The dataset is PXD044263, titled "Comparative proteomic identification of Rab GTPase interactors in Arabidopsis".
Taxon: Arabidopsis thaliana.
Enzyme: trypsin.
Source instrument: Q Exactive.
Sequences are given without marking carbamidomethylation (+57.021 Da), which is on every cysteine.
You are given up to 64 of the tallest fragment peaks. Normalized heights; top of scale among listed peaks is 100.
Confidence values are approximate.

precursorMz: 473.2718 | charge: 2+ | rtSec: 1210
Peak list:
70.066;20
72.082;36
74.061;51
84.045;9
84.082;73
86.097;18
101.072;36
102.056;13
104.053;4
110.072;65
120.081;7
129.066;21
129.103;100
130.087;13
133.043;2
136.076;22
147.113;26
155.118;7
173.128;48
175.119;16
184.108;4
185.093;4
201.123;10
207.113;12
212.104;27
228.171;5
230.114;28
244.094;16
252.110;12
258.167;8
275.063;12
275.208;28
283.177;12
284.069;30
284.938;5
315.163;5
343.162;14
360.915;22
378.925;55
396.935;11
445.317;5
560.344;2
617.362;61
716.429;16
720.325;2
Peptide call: GATVGDAVKK - 99%
Modified residues: none
Theoretical neutral mass: 944.5291 Da
Mass error: -0.1 ppm
Protein match: Mitochondrial phosphate carrier protein 3, mitochondrial (MPT3, Q9FMU6)
Position in protein: 309-318
Observed mass: 944.529 Da
Order taken from the database: G1-A2, A7-V8
Explained peaks: 147.113 y1, 275.208 y2, 445.317 y4, 560.344 y5, 617.362 y6, 716.429 y7, 129.066 b2, 230.114 b3, 129.103 y1-H2O, 130.087 y1-NH3, 212.104 b3-H2O, 101.072 a2, 244.094 internal-GDA, 343.162 internal-VGDA, 72.082 immonium V, 74.061 immonium T, 84.082 immonium K-NH3